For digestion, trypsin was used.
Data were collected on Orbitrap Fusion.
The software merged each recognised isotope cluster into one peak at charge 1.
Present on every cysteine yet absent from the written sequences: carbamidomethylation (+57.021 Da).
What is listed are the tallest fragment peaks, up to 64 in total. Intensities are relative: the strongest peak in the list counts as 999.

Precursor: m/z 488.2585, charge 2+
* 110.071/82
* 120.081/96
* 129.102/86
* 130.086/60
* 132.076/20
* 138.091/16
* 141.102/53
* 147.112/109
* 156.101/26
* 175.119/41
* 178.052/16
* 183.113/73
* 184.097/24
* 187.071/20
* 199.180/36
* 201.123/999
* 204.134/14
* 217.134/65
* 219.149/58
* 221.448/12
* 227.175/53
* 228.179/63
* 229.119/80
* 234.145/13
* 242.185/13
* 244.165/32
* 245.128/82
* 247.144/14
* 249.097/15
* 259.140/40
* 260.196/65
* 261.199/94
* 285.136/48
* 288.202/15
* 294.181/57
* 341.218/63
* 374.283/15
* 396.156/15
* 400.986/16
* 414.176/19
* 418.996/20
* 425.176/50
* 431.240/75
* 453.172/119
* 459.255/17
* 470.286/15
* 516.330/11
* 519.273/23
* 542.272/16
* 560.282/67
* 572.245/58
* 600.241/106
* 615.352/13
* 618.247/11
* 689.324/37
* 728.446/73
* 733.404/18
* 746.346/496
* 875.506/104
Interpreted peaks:
y1+: 147.112
y2+: 234.145
y5+: 519.273
y7+: 733.404
y8++: 431.240
y1-H2O+: 129.102
y1-NH3+: 130.086
Best hit: NQTIGDLSK
Posterior probability: 90%
PTMs: none; Elemental formula: C40H70N12O16; Calculated mass: 974.5033 Da; Error: -0.8 ppm; Backbone bonds with an ion: 5 of 8; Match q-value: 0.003; Measured neutral mass: 974.502 Da; Order not fixed by the main ion series: T3-I4, G5-L7